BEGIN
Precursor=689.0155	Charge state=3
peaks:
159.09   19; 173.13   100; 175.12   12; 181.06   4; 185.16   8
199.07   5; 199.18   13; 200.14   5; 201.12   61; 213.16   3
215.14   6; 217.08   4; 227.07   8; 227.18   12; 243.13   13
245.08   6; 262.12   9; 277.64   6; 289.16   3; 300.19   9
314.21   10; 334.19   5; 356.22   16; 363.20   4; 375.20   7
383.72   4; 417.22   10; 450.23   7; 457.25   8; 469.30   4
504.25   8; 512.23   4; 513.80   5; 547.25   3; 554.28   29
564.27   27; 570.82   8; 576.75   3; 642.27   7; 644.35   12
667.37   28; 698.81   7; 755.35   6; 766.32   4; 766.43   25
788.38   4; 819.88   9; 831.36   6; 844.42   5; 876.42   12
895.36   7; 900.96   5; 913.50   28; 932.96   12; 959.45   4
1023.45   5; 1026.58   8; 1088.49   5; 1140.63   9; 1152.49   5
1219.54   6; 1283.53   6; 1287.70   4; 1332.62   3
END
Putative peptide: TVILEILMEKEM[+15.9949]DNSQR (confidence 99%)
Elemental formula: C86H149N23O31S2 | Share of listed intensity explained: 47% | Cleavages seen: 12 of 16 | Source protein: Serine-protein kinase ATM (ATM, Q13315) | Neutral mass: 2064.025 Da | Order not shown by the fragments: T1-V2, M12-D13, N14-Q16
Labelled peaks:
ion	m/z
a2	173.13
y1	175.12
b2	201.12
b3	314.21
internal ILE	356.22
internal ILEI	469.30
y4	504.25
y8^2+	512.23
y9^2+	576.75
y10^2+	642.27
y11^2+	698.81
y12^2+	755.35
y6	766.32
y13^2+	819.88
y7-CH4SO	831.36
y14-CH4SO^2+	844.42
y14^2+	876.42
y7	895.36
y15-CH4SO^2+	900.96
y15^2+	932.96
y8-CH4SO	959.45
y8	1023.45
y9-CH4SO	1088.49
y9	1152.49
y10-CH4SO	1219.54
y10	1283.53
y11-CH4SO	1332.62

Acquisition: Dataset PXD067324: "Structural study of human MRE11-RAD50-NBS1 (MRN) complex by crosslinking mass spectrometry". The sample was prepared from Homo sapiens. Sample details: material: purified recombinant MRN complex with ATM and DNA; strain: Expi293F (expression host); treatment: BS3 crosslinking with 80 bp dsDNA, ATP and ATM; extract: in-gel trypsin digest. Digestion protease: trypsin. The instrument used was Orbitrap Exploris 480. These are deconvoluted peaks, so an ion of higher charge, the precursor included, can appear at its 1+ m/z.